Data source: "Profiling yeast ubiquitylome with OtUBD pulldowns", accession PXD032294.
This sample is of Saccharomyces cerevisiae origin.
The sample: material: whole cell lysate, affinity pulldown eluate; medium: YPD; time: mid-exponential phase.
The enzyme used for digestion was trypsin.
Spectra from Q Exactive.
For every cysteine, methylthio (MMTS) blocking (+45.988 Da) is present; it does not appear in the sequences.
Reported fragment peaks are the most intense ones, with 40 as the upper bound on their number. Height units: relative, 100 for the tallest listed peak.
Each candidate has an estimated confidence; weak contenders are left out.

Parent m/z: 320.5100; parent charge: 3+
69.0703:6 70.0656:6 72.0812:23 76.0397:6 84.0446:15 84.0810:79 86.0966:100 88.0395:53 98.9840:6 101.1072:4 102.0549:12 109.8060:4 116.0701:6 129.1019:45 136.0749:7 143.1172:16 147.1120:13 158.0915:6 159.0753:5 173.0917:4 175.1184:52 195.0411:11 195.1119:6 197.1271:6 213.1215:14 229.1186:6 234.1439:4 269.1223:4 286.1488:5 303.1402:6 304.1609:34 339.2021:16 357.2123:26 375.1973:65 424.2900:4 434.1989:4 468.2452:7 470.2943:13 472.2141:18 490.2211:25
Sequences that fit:
1. KVELDAER | 99%
Modified residues: none; Formula: C40H70N12O15; Calculated monoisotopic mass: 958.5084 Da; Mass error: -0.2 ppm; Explained intensity: 75%; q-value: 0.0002; Organism: Saccharomyces cerevisiae; Observed mass: 958.508 Da; Stretches of unproven order: K1-E3
Peak annotations:
175.12 y1 +R
304.16 y2 +E
375.20 y3 +A
490.22 y4 +D
357.21 b3 +KVE
470.29 b4 +L
158.09 y1-17
286.15 y2-18
472.21 y4-18
339.20 b3-18
101.11 a1
229.12 VE internal
72.08 immonium V
84.04 immonium E-18
84.08 immonium K-17
86.10 immonium L/I
88.04 immonium D
102.05 immonium E